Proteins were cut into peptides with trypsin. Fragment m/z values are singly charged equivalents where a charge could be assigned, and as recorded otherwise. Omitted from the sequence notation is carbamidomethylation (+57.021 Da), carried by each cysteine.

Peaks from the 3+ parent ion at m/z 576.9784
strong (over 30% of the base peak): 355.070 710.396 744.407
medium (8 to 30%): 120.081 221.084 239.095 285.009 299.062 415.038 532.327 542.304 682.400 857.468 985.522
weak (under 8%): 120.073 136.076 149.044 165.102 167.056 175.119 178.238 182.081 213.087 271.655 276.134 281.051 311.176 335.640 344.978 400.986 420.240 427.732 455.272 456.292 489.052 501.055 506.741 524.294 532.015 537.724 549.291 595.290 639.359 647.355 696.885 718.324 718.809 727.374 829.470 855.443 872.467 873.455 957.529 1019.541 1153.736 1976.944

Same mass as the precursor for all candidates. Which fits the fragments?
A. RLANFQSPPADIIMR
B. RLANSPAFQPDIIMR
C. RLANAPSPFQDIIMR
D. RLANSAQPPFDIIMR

Best fit: B

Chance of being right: 0.99
Ions assigned: 120.081 -> F immonium, 175.119 -> y1, 213.087 -> int. PD, 271.655 -> b5++, 276.134 -> int. FQ, 311.176 -> b6-H2O++, 427.732 -> y7-H2O++, 455.272 -> b4, 524.294 -> b5-H2O, 532.327 -> y4, 542.304 -> b5, 639.359 -> b6, 647.355 -> y5, 682.400 -> a7, 710.396 -> b7, 727.374 -> y6-NH3, 744.407 -> y6, 829.470 -> a8, 855.443 -> y7-NH3, 857.468 -> b8, 872.467 -> y7, 957.529 -> a9, 985.522 -> b9, 1019.541 -> y8